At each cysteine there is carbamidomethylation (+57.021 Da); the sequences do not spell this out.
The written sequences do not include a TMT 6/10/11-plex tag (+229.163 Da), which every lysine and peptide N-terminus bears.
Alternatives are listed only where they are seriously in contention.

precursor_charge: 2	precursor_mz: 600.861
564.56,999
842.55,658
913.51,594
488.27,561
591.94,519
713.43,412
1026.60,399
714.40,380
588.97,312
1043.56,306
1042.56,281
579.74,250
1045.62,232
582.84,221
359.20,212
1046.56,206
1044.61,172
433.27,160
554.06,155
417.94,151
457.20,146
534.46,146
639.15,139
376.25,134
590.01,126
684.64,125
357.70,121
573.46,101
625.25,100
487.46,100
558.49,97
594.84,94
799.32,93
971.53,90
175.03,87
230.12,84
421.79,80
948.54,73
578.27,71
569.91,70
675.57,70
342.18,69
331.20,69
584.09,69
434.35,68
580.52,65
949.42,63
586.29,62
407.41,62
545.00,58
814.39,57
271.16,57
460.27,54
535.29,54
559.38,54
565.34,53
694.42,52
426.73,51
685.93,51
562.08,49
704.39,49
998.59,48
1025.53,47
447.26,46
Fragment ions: y1 at 175.03, y2-NH3 at 271.16, a1 at 331.20, y3-NH3 at 342.18, y3 or b1 at 359.20, y7(2+) at 421.79, a2 at 460.27, b2 at 488.27, a3 at 573.46, p-H2O(2+) at 591.94, y6 at 713.43, a5 at 814.39, y7 at 842.55, b6 at 913.51, a7 at 998.59, b7 at 1026.60
Peptide: EELLQALR [good]
PTMs: only the fixed ones
Chemical formula: C50[13C]4H94N13[15N]O16
Calculated monoisotopic mass: 1199.7077 Da
Intensity explained: 37%
Bonds covered: 4 of 7
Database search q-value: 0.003
Protein: Exonuclease 3'-5' domain-containing protein 2 (EXD2, Q9NVH0)
Taxon: Homo sapiens
Stretches of unproven order: L3-A6

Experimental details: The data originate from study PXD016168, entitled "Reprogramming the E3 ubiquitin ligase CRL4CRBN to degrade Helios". Material from Homo sapiens was analysed. Experimental condition: run type: fraction series; strain: Jurkat; material: cells; health: T-cell acute lymphoblastic leukemia cell line; time: 4 hours; tmt channels: vehicle (DMSO) x3, ALV1 1 µM, ALV2 1 µM; fraction: 1. Enzyme: trypsin. Acquisition details: instrument Orbitrap Fusion Lumos, fragmentation CID. Fragment masses are of low resolution, good to about 0.5 m/z.